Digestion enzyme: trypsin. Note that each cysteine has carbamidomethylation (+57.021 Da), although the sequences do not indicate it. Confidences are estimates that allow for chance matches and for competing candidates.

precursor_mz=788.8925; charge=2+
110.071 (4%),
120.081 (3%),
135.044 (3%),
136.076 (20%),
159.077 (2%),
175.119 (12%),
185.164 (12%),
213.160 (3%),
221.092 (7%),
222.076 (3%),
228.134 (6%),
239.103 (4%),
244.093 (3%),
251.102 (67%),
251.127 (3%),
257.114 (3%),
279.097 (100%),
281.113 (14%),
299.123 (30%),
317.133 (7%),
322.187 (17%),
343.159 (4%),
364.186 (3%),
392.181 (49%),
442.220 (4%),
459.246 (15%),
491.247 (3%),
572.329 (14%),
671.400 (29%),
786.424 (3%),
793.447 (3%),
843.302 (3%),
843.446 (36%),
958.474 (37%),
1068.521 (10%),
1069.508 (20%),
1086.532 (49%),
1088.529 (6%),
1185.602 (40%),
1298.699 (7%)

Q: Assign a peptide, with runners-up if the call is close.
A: DYIVQDGDVLHFR
Est. probability: 0.99

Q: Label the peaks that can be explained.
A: [(175.119, "y1"), (322.187, "y2"), (459.246, "y3"), (572.329, "y4"), (671.400, "y5"), (786.424, "y6"), (843.446, "y7"), (958.474, "y8"), (1086.532, "y9"), (1185.602, "y10"), (279.097, "b2"), (392.181, "b3"), (491.247, "b4"), (442.220, "y3-NH3"), (1068.521, "y9-H2O"), (1069.508, "y9-NH3"), (251.102, "a2"), (364.186, "a3"), (185.164, "internal-IV-CO"), (213.160, "internal-IV"), (228.134, "internal-VQ"), (244.093, "internal-QD"), (343.159, "internal-VQD"), (110.071, "imm(H)"), (120.081, "imm(F)"), (136.076, "imm(Y)")]

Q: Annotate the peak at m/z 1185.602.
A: Assignment for m/z 1185.602: y10, i.e. the last 10 residues (VQDGDVLHFR), charge 1+.

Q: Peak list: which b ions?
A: b2, b3 and b4.